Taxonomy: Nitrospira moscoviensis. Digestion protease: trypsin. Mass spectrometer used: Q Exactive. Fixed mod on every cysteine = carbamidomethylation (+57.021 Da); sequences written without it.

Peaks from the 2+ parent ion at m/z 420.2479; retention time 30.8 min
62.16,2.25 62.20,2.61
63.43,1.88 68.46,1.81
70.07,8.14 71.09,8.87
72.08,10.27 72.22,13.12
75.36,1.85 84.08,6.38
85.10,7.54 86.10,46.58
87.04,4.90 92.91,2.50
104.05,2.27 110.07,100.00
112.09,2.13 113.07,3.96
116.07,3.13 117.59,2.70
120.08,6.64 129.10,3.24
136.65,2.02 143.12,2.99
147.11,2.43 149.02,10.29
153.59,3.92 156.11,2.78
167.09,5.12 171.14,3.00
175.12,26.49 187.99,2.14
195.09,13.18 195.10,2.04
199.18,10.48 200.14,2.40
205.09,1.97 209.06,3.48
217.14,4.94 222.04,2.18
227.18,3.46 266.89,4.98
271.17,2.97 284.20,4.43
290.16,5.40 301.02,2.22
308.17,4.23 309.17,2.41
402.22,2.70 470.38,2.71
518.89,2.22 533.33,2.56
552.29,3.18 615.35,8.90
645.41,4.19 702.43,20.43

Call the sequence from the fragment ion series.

The precursor m/z of 420.2479 at charge 2+ translates to a neutral mass of 838.481 Da.

y series read C-terminus first; origin at water plus a proton (19.018):
y1 175.12: +156.10 = R
y(n) 645.41: +470.29 = unidentified residues
y(n) 702.43: +57.02 = G
From the last y ion up to MH+: 137.06 = H

b ladder from the N-terminus, baseline proton = 1.007:
b2 195.09: +194.08 = possibly G + H (order not shown)
b3 308.17: +113.08 = L/I
b5 552.29: +244.12 = possibly F + P, or L/I + M (order not shown)
The last b ion falls 269.19 short of MH+ minus water, which corresponds to possibly L/I + R (order not shown)

b 552.29 plus y 175.12 differs from the neutral mass plus two protons by 113.09 = L/I

So far the sequence reads HGL(244.12 Da)LR, with masses in place of the unread parts. Leu and Ile weigh the same, so both are written L.

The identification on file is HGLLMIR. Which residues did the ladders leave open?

244.12 Da is LM, whose residues add up to 244.125.
Peptide mass: 838.485 Da (calculated).

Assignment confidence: 99%
Fragment assignments:
immonium L/I 86.10
immonium M 104.05
immonium H 110.07
immonium R-NH3 112.09
a2 167.09
y1 175.12
b2 195.09
internal LL-CO 199.18
internal LL 227.18
y2-NH3 271.17
internal GLL 284.20
b3-H2O 290.16
b3 308.17
y3-NH3 402.22
b5 552.29
y5 645.41
y6 702.43